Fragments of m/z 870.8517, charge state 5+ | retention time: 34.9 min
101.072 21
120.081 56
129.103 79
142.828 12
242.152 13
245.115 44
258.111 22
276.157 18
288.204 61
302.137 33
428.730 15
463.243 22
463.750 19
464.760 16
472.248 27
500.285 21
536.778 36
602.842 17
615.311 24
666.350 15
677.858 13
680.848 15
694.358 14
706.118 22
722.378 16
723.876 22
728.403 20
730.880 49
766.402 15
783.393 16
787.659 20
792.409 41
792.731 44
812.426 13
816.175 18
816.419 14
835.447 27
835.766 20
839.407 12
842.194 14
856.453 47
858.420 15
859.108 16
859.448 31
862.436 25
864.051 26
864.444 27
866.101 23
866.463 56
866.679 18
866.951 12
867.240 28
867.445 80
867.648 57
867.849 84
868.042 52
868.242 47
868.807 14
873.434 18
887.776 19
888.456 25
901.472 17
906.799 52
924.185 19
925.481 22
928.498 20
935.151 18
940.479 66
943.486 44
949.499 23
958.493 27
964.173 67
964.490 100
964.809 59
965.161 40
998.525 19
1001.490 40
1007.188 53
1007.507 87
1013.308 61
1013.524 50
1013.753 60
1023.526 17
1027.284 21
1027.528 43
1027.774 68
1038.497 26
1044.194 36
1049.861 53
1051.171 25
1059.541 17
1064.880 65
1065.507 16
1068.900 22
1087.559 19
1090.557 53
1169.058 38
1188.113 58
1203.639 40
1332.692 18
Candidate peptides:
#1 RLTEDLQSFLQEATGSAKPGYVTIPIRDREPQAENHGPE, probability 90%
Monoisotopic mass: 4349.1676 Da
Precursor error: +12.5 ppm
Matched intensity: 39%
Protein's organism: Acididesulfobacillus acetoxydans
Precursor neutral mass: 4349.222 Da
Residues whose order the peaks leave open: R1-E4, S16-K18, P19-H36, P38-E39
Fragment assignments: 101.072 -> immonium Q, 120.081 -> immonium F, 245.115 -> y2, 302.137 -> y3, 428.730 -> b7++, 463.243 -> b8-H2O++, 472.248 -> b8++, 500.285 -> b4, 536.778 -> b9-H2O++, 615.311 -> b5, 666.350 -> b11++, 728.403 -> b6, 730.880 -> b12++, 766.402 -> b13++, 792.409 -> y21+++, 856.453 -> b7, 867.240 -> precursor-H2O^5, 867.445 -> precursor-NH3^5, 867.648 -> precursor-NH3^5 isotope, 867.849 -> precursor-NH3^5 2nd isotope, 887.776 -> y24+++, 906.799 -> y25+++, 925.481 -> b8-H2O, 940.479 -> y26+++, 943.486 -> b8, 964.173 -> y27+++, 1007.188 -> y28+++, 1049.861 -> y29+++, 1087.559 -> y30+++, 1090.557 -> b9, 1188.113 -> y21++, 1203.639 -> b10

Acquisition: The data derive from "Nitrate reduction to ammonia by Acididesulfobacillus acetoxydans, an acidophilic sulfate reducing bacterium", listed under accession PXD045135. The sample material stems from Acididesulfobacillus acetoxydans. Sample details: strain: DSM 29876; material: cells; medium: anoxic basal medium with glycerol and yeast extract; time: mid-exponential phase; treatment: sulfate as electron acceptor (20 mM sulfate). Protease for the digest: trypsin. Mass spectrometer: Orbitrap Exploris 480. Fragmentation method: HCD.